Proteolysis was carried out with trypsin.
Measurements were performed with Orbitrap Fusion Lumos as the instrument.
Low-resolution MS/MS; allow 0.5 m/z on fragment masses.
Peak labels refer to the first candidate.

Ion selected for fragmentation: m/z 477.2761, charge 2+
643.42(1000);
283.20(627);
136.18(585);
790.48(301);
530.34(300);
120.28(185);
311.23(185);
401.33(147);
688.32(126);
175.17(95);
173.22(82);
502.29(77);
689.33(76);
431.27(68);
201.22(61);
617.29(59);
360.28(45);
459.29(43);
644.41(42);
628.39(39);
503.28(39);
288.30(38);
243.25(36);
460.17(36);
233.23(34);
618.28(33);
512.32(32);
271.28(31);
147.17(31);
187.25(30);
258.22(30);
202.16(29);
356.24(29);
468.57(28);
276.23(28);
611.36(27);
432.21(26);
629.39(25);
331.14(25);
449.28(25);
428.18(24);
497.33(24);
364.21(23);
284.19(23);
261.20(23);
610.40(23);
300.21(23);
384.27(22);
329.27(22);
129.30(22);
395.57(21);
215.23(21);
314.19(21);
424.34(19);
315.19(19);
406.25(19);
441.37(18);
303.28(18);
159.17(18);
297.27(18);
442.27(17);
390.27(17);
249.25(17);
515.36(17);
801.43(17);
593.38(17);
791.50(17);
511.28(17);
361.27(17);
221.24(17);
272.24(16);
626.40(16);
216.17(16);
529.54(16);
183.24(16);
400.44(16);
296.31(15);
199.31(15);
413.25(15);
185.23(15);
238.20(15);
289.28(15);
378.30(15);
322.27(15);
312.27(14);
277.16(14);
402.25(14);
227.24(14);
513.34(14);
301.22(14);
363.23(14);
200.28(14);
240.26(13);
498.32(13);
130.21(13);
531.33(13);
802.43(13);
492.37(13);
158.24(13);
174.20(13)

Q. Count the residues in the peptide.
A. Residues: 7.

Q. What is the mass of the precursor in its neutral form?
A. It comes to 952.538 Da, via (m/z − 1.00728) × 2.

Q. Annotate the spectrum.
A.
175.17  y1
288.30  y2
401.33  y3
530.34  y4
643.42  y5
790.48  y6
311.23  b2
271.28  y2-NH3
384.27  y3-NH3
512.32  y4-H2O
283.20  a2
120.28  imm(F)
402.25  y3 isotope
531.33  y4 isotope
644.41  y5 isotope
791.50  y6 isotope

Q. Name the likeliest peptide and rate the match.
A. {"YFLELIR": 0.99}

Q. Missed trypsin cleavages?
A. No missed cleavages.

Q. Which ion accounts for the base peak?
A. The peak at m/z 643.42 belongs to y5, i.e. the last 5 residues (LELIR), charge 1+.